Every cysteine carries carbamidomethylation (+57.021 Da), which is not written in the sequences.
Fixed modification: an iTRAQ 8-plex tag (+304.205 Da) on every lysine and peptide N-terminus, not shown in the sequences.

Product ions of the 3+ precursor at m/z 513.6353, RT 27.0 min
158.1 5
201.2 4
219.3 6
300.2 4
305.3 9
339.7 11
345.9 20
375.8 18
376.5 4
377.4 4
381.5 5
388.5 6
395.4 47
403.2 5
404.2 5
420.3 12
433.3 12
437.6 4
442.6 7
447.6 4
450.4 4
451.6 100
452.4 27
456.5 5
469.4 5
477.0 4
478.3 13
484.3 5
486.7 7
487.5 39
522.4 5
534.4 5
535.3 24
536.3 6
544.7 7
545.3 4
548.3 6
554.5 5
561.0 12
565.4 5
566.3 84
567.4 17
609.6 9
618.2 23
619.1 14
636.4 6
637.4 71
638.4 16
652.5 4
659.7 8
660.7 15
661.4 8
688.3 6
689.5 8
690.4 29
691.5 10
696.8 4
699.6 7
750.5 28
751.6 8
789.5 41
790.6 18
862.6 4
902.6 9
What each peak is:
* 566.3 = y2
* 637.4 = y3
* 750.5 = y4
* 375.8 = y4 2+
* 433.3 = b1
* 690.4 = b3
* 345.9 = b3 2+
* 789.5 = b4
* 395.4 = b4 2+
* 902.6 = b5
* 487.5 = b6 2+
* 478.3 = b6-H2O 2+
* 451.6 = b5 2+ or y1
* 567.4 = y2 iso1
* 638.4 = y3 iso1
* 691.5 = b3 iso1
* 751.6 = y4 iso1
* 790.6 = b4 iso1
Peptide call: QQEVIADK 99%
Formula: C53[13C]14H115N17[15N]2O21
Precursor error: -5.5 ppm
Backbone bonds with an ion: 5 of 7
Order taken from the database: Q2-E3, D7-K8

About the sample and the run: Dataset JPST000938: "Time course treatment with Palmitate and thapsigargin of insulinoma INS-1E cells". Organism of origin: Rattus rattus. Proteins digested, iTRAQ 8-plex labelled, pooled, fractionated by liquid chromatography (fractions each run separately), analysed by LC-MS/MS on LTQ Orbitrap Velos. Sample details: material: INS-1E insulinoma cells; strain: INS-1E. Protease: trypsin. For these measurements the instrument was LTQ Orbitrap Velos and fragmentation was done by CID. Fragment tolerance: 0.5 m/z.